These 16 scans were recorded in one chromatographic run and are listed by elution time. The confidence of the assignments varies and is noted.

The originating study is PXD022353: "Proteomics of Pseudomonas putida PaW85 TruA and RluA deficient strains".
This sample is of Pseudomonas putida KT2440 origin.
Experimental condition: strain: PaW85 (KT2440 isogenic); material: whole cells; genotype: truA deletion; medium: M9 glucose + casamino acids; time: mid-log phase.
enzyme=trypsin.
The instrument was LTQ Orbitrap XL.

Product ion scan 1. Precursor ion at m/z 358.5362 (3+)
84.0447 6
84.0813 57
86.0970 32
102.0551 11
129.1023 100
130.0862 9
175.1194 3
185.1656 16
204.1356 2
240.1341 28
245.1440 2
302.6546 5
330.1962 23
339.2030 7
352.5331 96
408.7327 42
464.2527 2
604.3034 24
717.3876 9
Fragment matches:
129.1023 → y1-H2O+
352.5331 → precursor-H2O+++
84.0813 → imm. K-NH3
408.7327 → y7++
86.0970 → imm. L/I
240.1341 → b2-H2O+
604.3034 → y5+
102.0551 → a1+
717.3876 → y6+
130.0862 → y1-NH3+
339.2030 → b3-H2O+
84.0447 → imm. E-H2O
302.6546 → y5++
245.1440 → y4++
204.1356 → y2+
464.2527 → b8++
Candidate: EKVIDREGK
Reliability: confident
Alternatives: nothing close
Molecular formula: C45H80N14O16 | Calculated monoisotopic mass: 1072.5877 Da | Bonds covered: 6 of 8 | Protein's organism: Pseudomonas putida

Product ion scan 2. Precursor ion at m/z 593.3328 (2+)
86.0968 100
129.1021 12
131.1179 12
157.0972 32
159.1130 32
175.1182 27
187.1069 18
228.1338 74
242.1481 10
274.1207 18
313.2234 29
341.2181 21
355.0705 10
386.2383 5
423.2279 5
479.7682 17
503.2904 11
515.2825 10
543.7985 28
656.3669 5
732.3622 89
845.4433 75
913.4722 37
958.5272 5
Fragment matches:
86.0968 → imm. L/I
732.3622 → y6+
845.4433 → y7+
228.1338 → b3+
157.0972 → b2+
313.2234 → a4+
543.7985 → y10++
175.1182 → y1+
341.2181 → b4+
479.7682 → y8++
129.1021 → a2+
503.2904 → y4+
515.2825 → y9++
242.1481 → int GAL
423.2279 → y7++
958.5272 → y8+
Candidate: VGALINDAKER
Reliability: confident
Alternatives: nothing close
Molecular formula: C50H88N16O17 | Calculated monoisotopic mass: 1184.6513 Da | Bonds covered: 7 of 10 | Protein's organism: Pseudomonas putida

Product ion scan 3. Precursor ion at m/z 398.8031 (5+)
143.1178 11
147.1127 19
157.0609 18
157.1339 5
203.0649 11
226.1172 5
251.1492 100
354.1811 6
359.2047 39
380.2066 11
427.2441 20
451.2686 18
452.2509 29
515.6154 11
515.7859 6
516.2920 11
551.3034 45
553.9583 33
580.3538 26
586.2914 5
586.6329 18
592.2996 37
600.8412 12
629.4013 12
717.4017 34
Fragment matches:
251.1492 → int IH
551.3034 → y10++
359.2047 → y6++
592.2996 → y16+++
717.4017 → y6+
553.9583 → y15+++
452.2509 → y4+
580.3538 → y5+
147.1127 → y1+
451.2686 → y8++
600.8412 → y11++
203.0649 → int SD
515.6154 → y14+++
515.7859 → y9++
Candidate: AGSDDTDKVAEAIHKGTFK
Reliability: confident
Alternatives: nothing close
Molecular formula: C85H136N24O31 | Calculated monoisotopic mass: 1988.9803 Da | Bonds covered: 11 of 18 | Protein's organism: Pseudomonas putida

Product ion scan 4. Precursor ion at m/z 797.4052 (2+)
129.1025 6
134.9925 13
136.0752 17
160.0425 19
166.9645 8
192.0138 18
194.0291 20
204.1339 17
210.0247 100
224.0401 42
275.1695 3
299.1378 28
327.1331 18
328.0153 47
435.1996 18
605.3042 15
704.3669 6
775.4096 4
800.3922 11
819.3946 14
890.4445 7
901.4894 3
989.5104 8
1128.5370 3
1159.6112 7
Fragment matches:
435.1996 → b3+
204.1339 → y2+
136.0752 → imm. Y
605.3042 → b5+
819.3946 → b7+
989.5104 → b9+
1159.6112 → b11+
890.4445 → b8+
129.1025 → y1-H2O+
704.3669 → b6+
775.4096 → y8+
275.1695 → y3+
Candidate: YRDVAVDAVGLC[+57.0215]AGK
Reliability: confident
Alternatives: nothing close
Molecular formula: C68H112N20O22S | Calculated monoisotopic mass: 1592.7981 Da | Bonds covered: 9 of 14 | Protein's organism: Pseudomonas putida

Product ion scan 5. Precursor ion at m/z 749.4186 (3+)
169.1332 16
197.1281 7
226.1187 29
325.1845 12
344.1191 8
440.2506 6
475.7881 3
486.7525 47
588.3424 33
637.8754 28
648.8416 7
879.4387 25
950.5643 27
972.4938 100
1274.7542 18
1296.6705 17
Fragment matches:
972.4938 → y10+
486.7525 → y10++
588.3424 → y6+
226.1187 → int PQ
637.8754 → b12++
950.5643 → b9+
1274.7542 → b12+
1296.6705 → y13+
169.1332 → a2+
325.1845 → int VPQ
648.8416 → y13++
197.1281 → b2+
440.2506 → b4+
475.7881 → b9++
Candidate: PVKDPSKVVPQVPAESADAALK
Reliability: possible
Alternatives: nothing close

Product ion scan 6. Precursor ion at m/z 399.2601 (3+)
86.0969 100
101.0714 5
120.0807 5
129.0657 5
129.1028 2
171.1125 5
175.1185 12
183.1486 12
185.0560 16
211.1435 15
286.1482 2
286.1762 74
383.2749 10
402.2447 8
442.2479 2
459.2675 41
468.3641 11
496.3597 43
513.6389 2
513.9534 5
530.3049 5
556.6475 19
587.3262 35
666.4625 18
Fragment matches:
86.0969 → imm. L/I
496.3597 → b4+
459.2675 → y5+
587.3262 → y7+
666.4625 → b6+
175.1185 → y1+
468.3641 → a4+
383.2749 → b3+
402.2447 → y4+
129.0657 → int GA
101.0714 → int GA-CO
171.1125 → int LG
530.3049 → y6+
Candidate: RILILGAGGAVR
Reliability: likely
Alternatives: RILLLGAGGAVR - unlikely

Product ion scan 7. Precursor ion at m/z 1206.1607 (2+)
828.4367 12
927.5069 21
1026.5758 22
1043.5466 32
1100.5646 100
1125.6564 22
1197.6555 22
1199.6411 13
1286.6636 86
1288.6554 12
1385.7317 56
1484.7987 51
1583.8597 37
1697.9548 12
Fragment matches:
1100.5646 → y10+
1286.6636 → y12+
1385.7317 → y13+
1484.7987 → y14+
1583.8597 → y15+
1043.5466 → y9+
1125.6564 → b11+
1026.5758 → b10+
1197.6555 → precursor-NH3++
927.5069 → b9+
1199.6411 → y11+
828.4367 → b8+
Candidate: EKGVATEIVVVSVGPTTAQEQLR
Reliability: probable
Alternatives: nothing close
Molecular formula: C104H179N29O36 | Calculated monoisotopic mass: 2410.3068 Da | Bonds covered: 7 of 22 | Protein's organism: Pseudomonas putida

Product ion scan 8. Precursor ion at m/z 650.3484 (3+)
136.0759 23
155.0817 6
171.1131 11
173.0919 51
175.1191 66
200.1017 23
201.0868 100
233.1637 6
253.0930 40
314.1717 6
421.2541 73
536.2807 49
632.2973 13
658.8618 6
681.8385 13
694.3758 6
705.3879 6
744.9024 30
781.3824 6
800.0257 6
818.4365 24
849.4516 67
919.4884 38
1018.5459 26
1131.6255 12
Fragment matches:
201.0868 → b2+
173.0919 → a2+
919.4884 → y9+
744.9024 → y15++
1018.5459 → y10+
818.4365 → y16++
1131.6255 → y11+
658.8618 → y13++
314.1717 → b3+
705.3879 → y7+
694.3758 → y14++
Candidate: AELFTAGQLVDVTGQSKGK
Reliability: confident
Alternatives: nothing close
Molecular formula: C85H141N23O29 | Calculated monoisotopic mass: 1948.0266 Da | Bonds covered: 9 of 18 | Protein's organism: Pseudomonas putida

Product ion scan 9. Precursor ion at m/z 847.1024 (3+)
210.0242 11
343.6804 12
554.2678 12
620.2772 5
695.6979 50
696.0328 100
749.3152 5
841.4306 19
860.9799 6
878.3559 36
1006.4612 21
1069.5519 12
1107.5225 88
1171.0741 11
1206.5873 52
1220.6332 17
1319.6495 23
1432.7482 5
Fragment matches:
1107.5225 → y10+
1206.5873 → y11+
878.3559 → y8+
1319.6495 → y12+
1006.4612 → y9+
841.4306 → precursor-NH3+++
1220.6332 → b12+
1069.5519 → y20++
554.2678 → b11++
620.2772 → y6+
1432.7482 → y13+
749.3152 → y7+
Candidate: KAAMTAYGAELILVTKEEGMEGAR
Reliability: probable
Alternatives: nothing close
Molecular formula: C109H183N29O36S2 | Calculated monoisotopic mass: 2538.2822 Da | Bonds covered: 9 of 23 | Protein's organism: Pseudomonas putida

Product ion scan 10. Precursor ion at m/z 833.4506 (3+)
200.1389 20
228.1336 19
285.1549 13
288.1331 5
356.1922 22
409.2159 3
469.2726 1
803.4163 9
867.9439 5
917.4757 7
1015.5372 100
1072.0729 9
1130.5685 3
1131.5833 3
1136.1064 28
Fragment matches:
1015.5372 → y19++
1136.1064 → y22++
356.1922 → b4+
200.1389 → a2+
228.1336 → b2+
285.1549 → b3+
1072.0729 → y20++
803.4163 → y15++
917.4757 → y17++
867.9439 → y16++
409.2159 → y3+
469.2726 → b5+
Candidate: NIGALPVVEGGQVVGIVSERDYAR
Reliability: probable
Alternatives: nothing close
Molecular formula: C109H180N32O35 | Calculated monoisotopic mass: 2497.3289 Da | Bonds covered: 8 of 23 | Protein's organism: Pseudomonas putida

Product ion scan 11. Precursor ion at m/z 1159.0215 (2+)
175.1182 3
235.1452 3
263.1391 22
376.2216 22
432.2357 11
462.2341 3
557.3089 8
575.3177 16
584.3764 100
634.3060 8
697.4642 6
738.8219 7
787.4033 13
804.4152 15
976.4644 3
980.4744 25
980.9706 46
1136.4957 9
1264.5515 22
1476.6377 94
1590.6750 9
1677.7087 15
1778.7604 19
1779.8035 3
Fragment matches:
1476.6377 → y14+
263.1391 → b2+
376.2216 → b3+
1264.5515 → y12+
1778.7604 → y17+
804.4152 → y7+
1677.7087 → y16+
432.2357 → y3+
1136.4957 → y10+
1590.6750 → y15+
634.3060 → y5+
738.8219 → y14++
175.1182 → y1+
976.4644 → y9+
235.1452 → a2+
Candidate: VYLYTSNPDGAC[+57.0215]GDGIAMAWR
Reliability: confident
Alternatives: nothing close
Molecular formula: C101H149N27O32S2 | Calculated monoisotopic mass: 2316.0303 Da | Bonds covered: 13 of 20 | Protein's organism: Pseudomonas putida

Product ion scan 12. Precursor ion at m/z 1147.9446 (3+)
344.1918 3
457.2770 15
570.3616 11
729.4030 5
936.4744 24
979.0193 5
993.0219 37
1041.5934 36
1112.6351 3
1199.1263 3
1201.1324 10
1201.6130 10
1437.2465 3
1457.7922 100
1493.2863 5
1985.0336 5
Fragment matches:
1457.7922 → y14+
993.0219 → b17++
1041.5934 → y10+
936.4744 → b16++
457.2770 → b4+
570.3616 → b5+
1201.1324 → b21++
1985.0336 → b17+
1493.2863 → y27++
729.4030 → y14++
1112.6351 → y11+
344.1918 → b3+
Candidate: TNKIIQQLEAEQMSKEIPTFAPGDTVVVQVK
Reliability: unlikely
Alternatives: TNKIIQQIEAEQMSKEIPTFAPGDTVVVQVK - unlikely

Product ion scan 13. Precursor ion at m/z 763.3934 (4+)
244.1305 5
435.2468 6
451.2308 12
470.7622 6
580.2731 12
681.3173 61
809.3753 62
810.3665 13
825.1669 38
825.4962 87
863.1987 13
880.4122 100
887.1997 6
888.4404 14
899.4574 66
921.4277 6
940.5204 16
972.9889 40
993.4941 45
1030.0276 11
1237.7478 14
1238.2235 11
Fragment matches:
880.4122 → y7+
899.4574 → b17++
809.3753 → y6+
681.3173 → y5+
993.4941 → y8+
972.9889 → b18++
451.2308 → y3+
580.2731 → y4+
244.1305 → int DK
Candidate: IVDDKMVDAQGKPASIEFLLAQTEFER
Reliability: probable
Alternatives: nothing close
Molecular formula: C135H216N34O44S | Calculated monoisotopic mass: 3049.5430 Da | Bonds covered: 8 of 26 | Protein's organism: Pseudomonas putida

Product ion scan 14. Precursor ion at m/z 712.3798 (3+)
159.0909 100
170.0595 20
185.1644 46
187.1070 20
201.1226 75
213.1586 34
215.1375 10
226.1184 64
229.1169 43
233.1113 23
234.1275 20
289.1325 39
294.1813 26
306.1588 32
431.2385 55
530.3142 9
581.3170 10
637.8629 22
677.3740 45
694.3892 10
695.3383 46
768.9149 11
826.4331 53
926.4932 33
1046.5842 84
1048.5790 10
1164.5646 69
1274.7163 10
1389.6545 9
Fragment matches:
1046.5842 → b11+
185.1644 → a2+
213.1586 → b2+
294.1813 → b6-H2O++
233.1113 → y2+
637.8629 → b13++
581.3170 → b12++
1274.7163 → b13+
694.3892 → b14++
Candidate: VIAALHSLSGPDLIDTVAEVD
Reliability: probable
Alternatives: nothing close
Molecular formula: C94H155N23O33 | Calculated monoisotopic mass: 2134.1158 Da | Bonds covered: 6 of 20 | Protein's organism: Pseudomonas putida

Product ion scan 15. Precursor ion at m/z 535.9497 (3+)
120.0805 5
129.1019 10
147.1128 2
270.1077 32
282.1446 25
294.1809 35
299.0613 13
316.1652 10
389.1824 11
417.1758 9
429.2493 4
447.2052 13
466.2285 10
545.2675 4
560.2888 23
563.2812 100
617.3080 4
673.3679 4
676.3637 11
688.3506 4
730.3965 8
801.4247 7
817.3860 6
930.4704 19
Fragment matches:
563.2812 → y5+
294.1809 → y2+
270.1077 → int PGD
282.1446 → y5++
560.2888 → b5+
930.4704 → b9+
447.2052 → int PFAM
676.3637 → y6+
316.1652 → int PFA
466.2285 → y4+
129.1019 → y1-H2O+
417.1758 → int PGDF
730.3965 → b7+
801.4247 → b8+
120.0805 → imm. F
673.3679 → b6+
545.2675 → y5-H2O+
429.2493 → b4+
617.3080 → int PFAMIG
147.1128 → y1+
Candidate: IPFAMIGAELPGDFK
Reliability: confident
Alternatives: nothing close
Molecular formula: C76H116N16O20S | Calculated monoisotopic mass: 1604.8273 Da | Bonds covered: 10 of 14 | Protein's organism: Pseudomonas putida

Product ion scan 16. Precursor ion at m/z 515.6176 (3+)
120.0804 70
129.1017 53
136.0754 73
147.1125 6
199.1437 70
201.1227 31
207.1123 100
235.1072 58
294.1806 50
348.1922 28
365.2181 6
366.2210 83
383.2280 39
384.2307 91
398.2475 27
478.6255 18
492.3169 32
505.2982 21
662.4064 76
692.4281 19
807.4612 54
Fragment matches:
207.1123 → a2+
136.0754 → imm. Y
120.0804 → imm. F
199.1437 → int VV
235.1072 → b2+
807.4612 → y7+
129.1017 → y1-H2O+
294.1806 → y2+
492.3169 → y4+
201.1227 → int SL
348.1922 → b3+
692.4281 → y6+
147.1125 → y1+
Candidate: SFLYNIDSLVVFK
Reliability: confident
Alternatives: nothing close
Molecular formula: C75H113N15O20 | Calculated monoisotopic mass: 1543.8286 Da | Bonds covered: 7 of 12 | Protein's organism: Pseudomonas putida